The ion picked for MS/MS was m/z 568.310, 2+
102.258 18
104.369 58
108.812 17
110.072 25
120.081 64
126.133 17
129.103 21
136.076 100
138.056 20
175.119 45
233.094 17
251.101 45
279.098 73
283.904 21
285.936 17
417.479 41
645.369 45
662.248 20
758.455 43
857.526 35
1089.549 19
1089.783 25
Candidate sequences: {"YDVINSLVGR": "90%"}
Modified residues: none; Elemental formula: C50H82N14O16; Monoisotopic mass: 1134.6033 Da; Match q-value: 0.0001; From protein: Trigger factor (tig, Q7WK84); Taxon: Bordetella bronchiseptica
Marked peaks: 136.08 [immonium Y]; 175.12 [y1]; 251.10 [a2]; 279.10 [b2]; 645.37 [y6]; 758.46 [y7]; 857.53 [y8]

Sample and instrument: Source species: Bordetella bronchiseptica. Sample conditions: material: cells; medium: Stainer-Scholte medium. Enzymatic digestion was performed using trypsin. Acquisition instrument: Q Exactive.